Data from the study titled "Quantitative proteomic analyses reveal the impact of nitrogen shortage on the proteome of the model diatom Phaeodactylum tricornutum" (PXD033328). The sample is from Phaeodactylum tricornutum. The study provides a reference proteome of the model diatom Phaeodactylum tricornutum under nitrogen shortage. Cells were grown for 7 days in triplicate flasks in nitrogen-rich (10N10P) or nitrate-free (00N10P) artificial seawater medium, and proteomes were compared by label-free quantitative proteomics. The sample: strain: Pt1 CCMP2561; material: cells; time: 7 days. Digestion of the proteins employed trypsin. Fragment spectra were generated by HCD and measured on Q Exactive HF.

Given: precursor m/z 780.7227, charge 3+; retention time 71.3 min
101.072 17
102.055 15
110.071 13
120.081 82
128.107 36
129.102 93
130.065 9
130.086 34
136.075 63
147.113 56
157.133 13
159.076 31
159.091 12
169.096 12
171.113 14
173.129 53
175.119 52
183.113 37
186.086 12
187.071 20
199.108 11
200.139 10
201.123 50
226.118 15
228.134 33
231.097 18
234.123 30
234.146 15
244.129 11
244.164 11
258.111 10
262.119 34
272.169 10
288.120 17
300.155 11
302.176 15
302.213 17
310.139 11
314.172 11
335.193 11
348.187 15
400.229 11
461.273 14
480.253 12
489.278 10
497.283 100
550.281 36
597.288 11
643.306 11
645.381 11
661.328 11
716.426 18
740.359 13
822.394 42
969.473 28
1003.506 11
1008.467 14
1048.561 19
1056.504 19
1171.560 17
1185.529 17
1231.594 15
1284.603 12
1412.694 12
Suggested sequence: VTEGLDVVDKVESFGSQSGATSK - 0.99
Molecular formula: C99H162N26O39
Share of listed intensity explained: 48%
Backbone bonds with an ion: 11 of 22
Protein match: Peptidyl-prolyl cis-trans isomerase (PHATRDRAFT_34933, B7FX39)
Residues: 132-154
Species: Phaeodactylum tricornutum
Neutral mass: 2339.146 Da
Ions assigned: imm(Q) at 101.072 | imm(E) at 102.055 | imm(F) at 120.081 | y1-H2O at 129.102 | y1-NH3 at 130.086 | y1 at 147.113 | a2 at 173.129 | b2-H2O at 183.113 | b2 at 201.123 | y2 at 234.146 | TEG internal at 288.120 | EGL internal at 300.155 | a3 at 302.176 | DVV internal at 314.172 | y3 at 335.193 | y6 at 550.281 | b6-H2O at 597.288 | y7-NH3 at 661.328 | y9 at 822.394 | y10 at 969.473 | b20++ at 1003.506 | y11 at 1056.504 | y12 at 1185.529 | y13 at 1284.603 | y14 at 1412.694